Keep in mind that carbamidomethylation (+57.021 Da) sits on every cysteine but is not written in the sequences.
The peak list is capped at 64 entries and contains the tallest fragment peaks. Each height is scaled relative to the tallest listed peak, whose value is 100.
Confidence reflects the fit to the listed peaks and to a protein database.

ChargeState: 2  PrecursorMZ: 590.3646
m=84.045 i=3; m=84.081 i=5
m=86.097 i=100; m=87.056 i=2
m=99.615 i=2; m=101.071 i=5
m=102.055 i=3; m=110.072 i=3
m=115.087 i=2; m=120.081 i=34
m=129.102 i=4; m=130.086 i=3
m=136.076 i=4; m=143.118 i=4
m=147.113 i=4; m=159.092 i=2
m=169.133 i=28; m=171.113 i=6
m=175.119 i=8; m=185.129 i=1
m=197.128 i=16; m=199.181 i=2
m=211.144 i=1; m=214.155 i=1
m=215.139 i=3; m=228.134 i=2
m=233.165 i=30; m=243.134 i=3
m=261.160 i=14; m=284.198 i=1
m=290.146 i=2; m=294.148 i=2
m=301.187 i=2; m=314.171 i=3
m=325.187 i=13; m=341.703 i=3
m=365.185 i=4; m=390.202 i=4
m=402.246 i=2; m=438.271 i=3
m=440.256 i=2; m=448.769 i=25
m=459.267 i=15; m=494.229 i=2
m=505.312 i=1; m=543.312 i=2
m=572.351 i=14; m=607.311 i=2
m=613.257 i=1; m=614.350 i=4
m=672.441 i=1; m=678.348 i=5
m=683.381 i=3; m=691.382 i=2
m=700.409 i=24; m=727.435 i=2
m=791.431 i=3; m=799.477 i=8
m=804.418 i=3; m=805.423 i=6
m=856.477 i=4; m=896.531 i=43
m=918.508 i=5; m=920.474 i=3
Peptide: LGIPVQLGGGIR (prob. 0.99)
Calculated mass: 1178.7135 Da; Error: +0.9 ppm; Bond coverage: 8 of 11; Protein: 1-(5-phosphoribosyl)-5-[(5-phosphoribosylamino)methylideneamino] imidazole-4-carboxamide isomerase (hisA, A3DJF6); Observed mass: 1178.715 Da; Residues whose order the peaks leave open: L1-G2, G9-I11
Interpreted peaks:
m/z 84.045: Q-NH3 immonium
m/z 86.097: L/I immonium
m/z 101.071: Q immonium
m/z 143.118: a(2)
m/z 169.133: int. PV-CO
m/z 171.113: b(2)
m/z 175.119: y(1)
m/z 197.128: int. PV
m/z 211.144: int. IP
m/z 228.134: int. VQ
m/z 284.198: b(3)
m/z 325.187: int. PVQ
m/z 402.246: y(4)
m/z 438.271: int. IPVQ
m/z 440.256: y(9)-NH3^2+
m/z 448.769: y(9)^2+
m/z 459.267: y(5)
m/z 505.312: y(10)^2+
m/z 572.351: y(6)
m/z 683.381: y(7)-NH3
m/z 700.409: y(7)
m/z 799.477: y(8)
m/z 896.531: y(9)

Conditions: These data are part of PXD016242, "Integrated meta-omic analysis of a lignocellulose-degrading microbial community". Experimental condition: organism: SEM1b microbial consortium (Ruminiclostridium thermocellum, Coprothermobacter proteolyticus, Methanothermobacter thermautotrophicus and others); material: cells from culture; medium: spruce cellulose medium; time: 13 h. Proteins were subjected to digestion with trypsin. The instrument was Q Exactive, and the fragmentation method was HCD.